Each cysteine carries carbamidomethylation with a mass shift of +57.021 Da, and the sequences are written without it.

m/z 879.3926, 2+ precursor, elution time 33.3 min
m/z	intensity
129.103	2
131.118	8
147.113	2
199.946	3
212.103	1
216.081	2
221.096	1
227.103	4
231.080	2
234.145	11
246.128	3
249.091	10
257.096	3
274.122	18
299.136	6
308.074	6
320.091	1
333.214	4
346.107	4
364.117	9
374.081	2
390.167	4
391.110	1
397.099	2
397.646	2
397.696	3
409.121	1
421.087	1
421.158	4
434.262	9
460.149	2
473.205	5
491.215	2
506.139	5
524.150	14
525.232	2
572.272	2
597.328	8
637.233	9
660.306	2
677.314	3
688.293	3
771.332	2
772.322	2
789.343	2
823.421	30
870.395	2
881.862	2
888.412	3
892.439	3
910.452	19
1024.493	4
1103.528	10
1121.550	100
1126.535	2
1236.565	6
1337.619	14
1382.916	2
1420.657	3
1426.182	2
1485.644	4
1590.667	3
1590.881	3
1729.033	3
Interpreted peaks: 147.113: y1, 234.145: y2, 333.214: y3, 434.262: y4, 597.328: y5, 823.421: y7, 910.452: y8, 1024.493: y9, 1121.550: y10, 1236.565: y11, 1337.619: y12, 274.122: b2, 421.158: b3, 637.233: b5, 129.103: y1-H2O, 892.439: y8-H2O, 1103.528: y10-H2O, 660.306: y12-H2O^2, 1420.657: y13-CH4SO, 246.128: a2, 212.103: internal PN, 221.096: internal M[+15.9949]T-CO, 227.103: internal PE, 231.080: internal M[+15.9949]T-H2O, 249.091: internal M[+15.9949]T, 299.136: internal PNS, 308.074: internal CM[+15.9949], 346.107: internal M[+15.9949]TD-H2O, 364.117: internal M[+15.9949]TD, 390.167: internal PEY, 391.110: internal CM[+15.9949]T-H2O, 409.121: internal CM[+15.9949]T, 491.215: internal PEYT, 524.150: internal CM[+15.9949]TD, 525.232: internal PNSPE, 677.314: internal PEYTVS, 688.293: internal PNSPEY
First choice: LCM[+15.9949]TDPNSPEYTVSK
Confidence: very high
Mods: oxidation on M3; Molecular formula: C73H116N18O28S2; Bond coverage: 12 of 14; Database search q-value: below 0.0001; Protein match: Lon protease (lon, A0A0B7GSF2); Position in protein: 334-348; Order not shown by the fragments: L1-C2, P9-E10

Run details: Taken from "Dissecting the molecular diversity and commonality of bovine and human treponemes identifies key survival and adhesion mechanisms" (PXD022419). Conditions of this sample: organism: Treponema phagedenis; material: cell pellet. Enzymatic digestion was performed using trypsin. Instrument of acquisition: Q Exactive.